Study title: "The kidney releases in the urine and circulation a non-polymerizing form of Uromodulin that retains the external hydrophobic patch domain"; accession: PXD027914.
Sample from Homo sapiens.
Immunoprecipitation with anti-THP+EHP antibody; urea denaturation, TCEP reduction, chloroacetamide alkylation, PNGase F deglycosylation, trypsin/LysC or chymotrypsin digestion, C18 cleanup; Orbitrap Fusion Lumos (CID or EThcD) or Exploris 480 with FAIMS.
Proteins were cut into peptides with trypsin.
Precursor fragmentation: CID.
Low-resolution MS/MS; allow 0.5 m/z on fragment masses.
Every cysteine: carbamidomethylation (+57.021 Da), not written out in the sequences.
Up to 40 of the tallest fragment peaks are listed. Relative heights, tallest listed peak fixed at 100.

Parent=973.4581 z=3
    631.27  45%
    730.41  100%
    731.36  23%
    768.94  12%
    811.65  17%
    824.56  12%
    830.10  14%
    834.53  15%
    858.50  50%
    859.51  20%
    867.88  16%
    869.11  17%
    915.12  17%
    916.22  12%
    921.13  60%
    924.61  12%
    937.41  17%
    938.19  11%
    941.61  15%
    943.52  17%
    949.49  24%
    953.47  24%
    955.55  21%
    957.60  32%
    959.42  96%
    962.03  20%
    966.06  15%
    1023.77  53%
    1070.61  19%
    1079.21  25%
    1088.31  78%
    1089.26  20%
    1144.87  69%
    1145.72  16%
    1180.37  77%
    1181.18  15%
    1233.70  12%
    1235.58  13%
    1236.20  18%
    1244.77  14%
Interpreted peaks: y6 (730.41) | y7 +K (858.50) | y8 +V (957.60) | y9 +L (1070.61) | y10 +Y (1233.70) | y14++ (811.65) | y15++ +D (869.11) | y16++ +H (937.41) | y17++ +G (966.06) | y18++ +D (1023.77) | y19++ +E (1088.31) | y20++ +L (1144.87) | y21++ +A (1180.37) | y22+++ +Q (830.10) | y24+++ +CL (921.13) | b5 (631.27) | y19-H2O++ (1079.21) | b15-H2O++ (834.53) | y6 13C (731.36) | y7 13C (859.51)
Best hit: [+43.0058]-DCLQALEDGHDTSSIYLVKPENTNR
Estimated confidence: 70%
Precursor neutral mass: 2917.352 Da